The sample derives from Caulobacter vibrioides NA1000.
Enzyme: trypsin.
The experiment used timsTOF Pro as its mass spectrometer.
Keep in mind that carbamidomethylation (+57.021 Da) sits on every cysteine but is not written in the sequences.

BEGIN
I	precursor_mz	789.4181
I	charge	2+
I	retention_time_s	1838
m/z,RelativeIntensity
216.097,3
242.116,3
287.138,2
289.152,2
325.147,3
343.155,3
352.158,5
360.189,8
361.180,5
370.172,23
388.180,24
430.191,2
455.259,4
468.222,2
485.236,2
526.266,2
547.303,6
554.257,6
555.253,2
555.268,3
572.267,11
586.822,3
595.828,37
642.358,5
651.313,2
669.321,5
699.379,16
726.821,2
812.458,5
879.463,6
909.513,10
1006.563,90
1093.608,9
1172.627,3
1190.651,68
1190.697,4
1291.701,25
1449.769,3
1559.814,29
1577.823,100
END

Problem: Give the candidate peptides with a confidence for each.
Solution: AGSATPSPPIGPALGQ(deam)R
Match confidence: 95%

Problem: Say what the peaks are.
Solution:
- 216.10: b3
- 287.14: b4
- 360.19: a5
- 361.18: y3
- 370.17: b5-H2O
- 388.18: b5
- 455.26: y9(2+)
- 485.24: b6
- 547.30: y11(2+)
- 554.26: b7-H2O
- 572.27: b7
- 586.82: y12-H2O(2+)
- 595.83: y12(2+)
- 642.36: y6
- 651.31: b8-H2O
- 669.32: b8
- 699.38: y7
- 812.46: y8
- 879.46: b10
- 909.51: y9
- 1006.56: y10
- 1093.61: y11
- 1172.63: y12-H2O
- 1190.65: y12
- 1291.70: y13
- 1449.77: y15
- 1577.82: precursor

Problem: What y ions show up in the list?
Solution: y3, y6, y7, y8, y9, y10, y11, y12, y13 and y15.

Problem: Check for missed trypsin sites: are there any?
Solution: The peptide contains none.